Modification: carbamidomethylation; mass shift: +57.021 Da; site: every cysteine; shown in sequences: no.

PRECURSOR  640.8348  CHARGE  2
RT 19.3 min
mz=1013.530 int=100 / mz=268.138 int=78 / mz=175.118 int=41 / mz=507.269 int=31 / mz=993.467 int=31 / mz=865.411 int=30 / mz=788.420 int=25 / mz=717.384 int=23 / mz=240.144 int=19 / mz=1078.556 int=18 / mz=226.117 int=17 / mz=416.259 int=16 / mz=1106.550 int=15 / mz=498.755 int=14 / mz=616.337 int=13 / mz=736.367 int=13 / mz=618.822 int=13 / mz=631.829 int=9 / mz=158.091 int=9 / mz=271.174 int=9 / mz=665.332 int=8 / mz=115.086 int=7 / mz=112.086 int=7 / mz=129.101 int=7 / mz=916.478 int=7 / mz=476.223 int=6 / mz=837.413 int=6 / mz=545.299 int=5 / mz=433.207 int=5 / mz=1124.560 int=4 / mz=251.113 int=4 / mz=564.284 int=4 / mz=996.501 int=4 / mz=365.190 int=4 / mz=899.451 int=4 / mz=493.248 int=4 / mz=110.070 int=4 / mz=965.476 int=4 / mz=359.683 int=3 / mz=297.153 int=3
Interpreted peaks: 112.086 immonium R-NH3, 158.091 y1-NH3, 175.118 y1, 226.117 int PQ, 240.144 a2, 251.113 b2-NH3, 268.138 b2, 271.174 y2-NH3, 297.153 int PQA, 359.683 b7-H2O^2, 365.190 b3, 416.259 y3, 433.207 b8^2, 476.223 b4-NH3, 493.248 b4, 498.755 y9-NH3^2, 507.269 y9^2, 545.299 y4, 564.284 b5, 616.337 y5, 631.829 parent-H2O^2, 665.332 b6, 717.384 y6, 736.367 b7, 788.420 y7, 837.413 a8, 865.411 b8, 899.451 y8-NH3, 916.478 y8, 965.476 a9, 993.467 b9, 996.501 y9-NH3, 1013.530 y9, 1078.556 a10, 1106.550 b10
Peptide: (pyro)-QRPQATAEQIR 99%
Mods: cyclisation to pyroglutamate on the N-terminus; Elemental formula: C53H89N19O18; Monoisotopic mass: 1279.6633 Da; Cleavages seen: 9 of 10; Protein match: Ubiquitin-associated protein 2-like (UBAP2L, Q14157); Observed mass: 1279.655 Da

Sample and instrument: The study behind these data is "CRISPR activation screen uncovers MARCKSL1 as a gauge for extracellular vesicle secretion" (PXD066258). Origin (species): Homo sapiens. The enzyme used for digestion was trypsin. Fragmentation | HCD.